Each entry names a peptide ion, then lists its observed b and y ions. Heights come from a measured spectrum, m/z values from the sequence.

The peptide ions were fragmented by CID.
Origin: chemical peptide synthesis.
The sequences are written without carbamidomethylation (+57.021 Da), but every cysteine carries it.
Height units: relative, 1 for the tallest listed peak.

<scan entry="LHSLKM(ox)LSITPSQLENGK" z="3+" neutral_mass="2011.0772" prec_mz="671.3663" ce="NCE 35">
<peaks>
<p x="251.150" intensity="0.100" annotation="b2"/>
<p x="318.177" intensity="0.040" annotation="y3"/>
<p x="338.182" intensity="0.010" annotation="b3"/>
<p x="388.201" intensity="0.020" annotation="y7^2+"/>
<p x="420.244" intensity="0.040" annotation="b7^2+"/>
<p x="436.727" intensity="0.370" annotation="y8^2+"/>
<p x="447.220" intensity="0.030" annotation="y4"/>
<p x="451.266" intensity="0.010" annotation="b4"/>
<p x="463.760" intensity="0.090" annotation="b8^2+"/>
<p x="487.251" intensity="0.200" annotation="y9^2+"/>
<p x="520.302" intensity="0.250" annotation="b9^2+"/>
<p x="543.793" intensity="0.050" annotation="y10^2+"/>
<p x="570.826" intensity="0.700" annotation="b10^2+"/>
<p x="579.361" intensity="0.030" annotation="b5"/>
<p x="587.309" intensity="0.020" annotation="y11^2+"/>
<p x="619.352" intensity="0.040" annotation="b11^2+"/>
<p x="643.851" intensity="0.140" annotation="y12^2+"/>
<p x="662.868" intensity="0.240" annotation="b12^2+"/>
<p x="688.362" intensity="0.030" annotation="y6"/>
<p x="717.369" intensity="0.010" annotation="y13^2+"/>
<p x="726.397" intensity="0.050" annotation="b6"/>
<p x="775.394" intensity="0.070" annotation="y7"/>
<p x="781.416" intensity="0.010" annotation="y14^2+"/>
<p x="783.440" intensity="0.030" annotation="b14^2+"/>
<p x="837.958" intensity="0.040" annotation="y15^2+"/>
<p x="839.481" intensity="0.050" annotation="b7"/>
<p x="847.961" intensity="0.070" annotation="b15^2+"/>
<p x="872.447" intensity="1.000" annotation="y8"/>
<p x="881.474" intensity="0.380" annotation="y16^2+"/>
<p x="904.982" intensity="0.060" annotation="b16^2+"/>
<p x="926.513" intensity="0.040" annotation="b8"/>
<p x="933.493" intensity="0.020" annotation="b17^2+"/>
<p x="950.004" intensity="0.030" annotation="y17^2+"/>
<p x="973.495" intensity="0.250" annotation="y9"/>
<p x="1039.597" intensity="0.070" annotation="b9"/>
<p x="1086.579" intensity="0.040" annotation="y10"/>
<p x="1140.645" intensity="0.120" annotation="b10"/>
<p x="1173.611" intensity="0.020" annotation="y11"/>
</peaks>
</scan>

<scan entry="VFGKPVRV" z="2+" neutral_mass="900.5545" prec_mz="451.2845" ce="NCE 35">
<peaks>
<p x="216.634" intensity="0.010" annotation="b4^2+"/>
<p x="247.144" intensity="0.110" annotation="b2"/>
<p x="274.187" intensity="0.010" annotation="y2"/>
<p x="299.705" intensity="0.020" annotation="y5^2+"/>
<p x="304.166" intensity="0.050" annotation="b3"/>
<p x="314.694" intensity="0.140" annotation="b6^2+"/>
<p x="328.216" intensity="0.220" annotation="y6^2+"/>
<p x="373.256" intensity="0.030" annotation="y3"/>
<p x="392.745" intensity="0.180" annotation="b7^2+"/>
<p x="401.750" intensity="0.930" annotation="y7^2+"/>
<p x="432.261" intensity="0.060" annotation="b4"/>
<p x="470.309" intensity="1.000" annotation="y4"/>
<p x="598.404" intensity="0.040" annotation="y5"/>
<p x="655.425" intensity="0.560" annotation="y6"/>
<p x="784.483" intensity="0.090" annotation="b7"/>
<p x="802.493" intensity="0.030" annotation="y7"/>
</peaks>
</scan>

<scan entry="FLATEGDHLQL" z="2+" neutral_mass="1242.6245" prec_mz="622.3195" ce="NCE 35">
<peaks>
<p x="260.160" intensity="0.030" annotation="y2"/>
<p x="261.160" intensity="0.170" annotation="b2"/>
<p x="332.197" intensity="0.080" annotation="b3"/>
<p x="433.245" intensity="0.050" annotation="b4"/>
<p x="456.725" intensity="0.040" annotation="y8^2+"/>
<p x="492.243" intensity="0.100" annotation="y9^2+"/>
<p x="492.743" intensity="0.040" annotation="b9^2+"/>
<p x="510.303" intensity="0.020" annotation="y4"/>
<p x="548.785" intensity="0.150" annotation="y10^2+"/>
<p x="556.772" intensity="1.000" annotation="b10^2+"/>
<p x="562.287" intensity="0.070" annotation="b5"/>
<p x="682.352" intensity="0.130" annotation="y6"/>
<p x="734.336" intensity="0.020" annotation="b7"/>
<p x="811.394" intensity="0.110" annotation="y7"/>
<p x="871.394" intensity="0.050" annotation="b8"/>
<p x="912.442" intensity="0.190" annotation="y8"/>
<p x="983.479" intensity="0.410" annotation="y9"/>
<p x="984.479" intensity="0.320" annotation="b9"/>
<p x="1096.563" intensity="0.020" annotation="y10"/>
<p x="1112.537" intensity="0.050" annotation="b10"/>
</peaks>
</scan>

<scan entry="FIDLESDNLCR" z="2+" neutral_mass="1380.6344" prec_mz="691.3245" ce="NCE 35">
<peaks>
<p x="261.160" intensity="0.140" annotation="b2"/>
<p x="335.150" intensity="0.170" annotation="y2"/>
<p x="376.187" intensity="0.420" annotation="b3"/>
<p x="447.193" intensity="0.010" annotation="y7^2+"/>
<p x="448.234" intensity="0.100" annotation="y3"/>
<p x="489.271" intensity="0.130" annotation="b4"/>
<p x="503.735" intensity="0.020" annotation="y8^2+"/>
<p x="561.248" intensity="0.060" annotation="y9^2+"/>
<p x="562.277" intensity="0.170" annotation="y4"/>
<p x="617.790" intensity="0.080" annotation="y10^2+"/>
<p x="618.313" intensity="0.350" annotation="b5"/>
<p x="677.304" intensity="0.230" annotation="y5"/>
<p x="705.345" intensity="0.040" annotation="b6"/>
<p x="764.336" intensity="1.000" annotation="y6"/>
<p x="820.372" intensity="0.080" annotation="b7"/>
<p x="893.378" intensity="0.790" annotation="y7"/>
<p x="934.415" intensity="0.040" annotation="b8"/>
<p x="1006.462" intensity="0.240" annotation="y8"/>
<p x="1047.499" intensity="0.110" annotation="b9"/>
<p x="1121.489" intensity="0.780" annotation="y9"/>
<p x="1207.530" intensity="0.070" annotation="b10"/>
<p x="1234.573" intensity="0.020" annotation="y10"/>
</peaks>
</scan>

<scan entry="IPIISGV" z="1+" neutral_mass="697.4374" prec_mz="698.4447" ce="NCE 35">
<peaks>
<p x="211.144" intensity="0.170" annotation="b2"/>
<p x="262.140" intensity="0.080" annotation="y3"/>
<p x="324.228" intensity="1.000" annotation="b3"/>
<p x="375.224" intensity="0.280" annotation="y4"/>
<p x="437.312" intensity="0.830" annotation="b4"/>
<p x="488.308" intensity="0.140" annotation="y5"/>
<p x="524.344" intensity="0.630" annotation="b5"/>
<p x="581.366" intensity="0.630" annotation="b6"/>
<p x="585.361" intensity="0.300" annotation="y6"/>
</peaks>
</scan>

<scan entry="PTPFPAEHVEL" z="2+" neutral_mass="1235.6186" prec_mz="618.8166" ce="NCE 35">
<peaks>
<p x="199.108" intensity="0.130" annotation="b2"/>
<p x="261.145" intensity="0.020" annotation="y2"/>
<p x="296.160" intensity="0.010" annotation="b3"/>
<p x="360.213" intensity="0.020" annotation="y3"/>
<p x="439.214" intensity="0.050" annotation="b8^2+"/>
<p x="443.229" intensity="0.090" annotation="b4"/>
<p x="471.240" intensity="0.020" annotation="y8^2+"/>
<p x="488.748" intensity="0.060" annotation="b9^2+"/>
<p x="497.272" intensity="0.120" annotation="y4"/>
<p x="519.766" intensity="1.000" annotation="y9^2+"/>
<p x="540.282" intensity="0.050" annotation="b5"/>
<p x="553.269" intensity="0.480" annotation="b10^2+"/>
<p x="570.290" intensity="0.120" annotation="y10^2+"/>
<p x="611.319" intensity="0.040" annotation="b6"/>
<p x="697.352" intensity="0.020" annotation="y6"/>
<p x="740.361" intensity="0.070" annotation="b7"/>
<p x="794.404" intensity="0.430" annotation="y7"/>
<p x="877.420" intensity="0.030" annotation="b8"/>
<p x="941.473" intensity="0.040" annotation="y8"/>
<p x="976.489" intensity="0.070" annotation="b9"/>
<p x="1038.526" intensity="0.710" annotation="y9"/>
<p x="1139.573" intensity="0.020" annotation="y10"/>
</peaks>
</scan>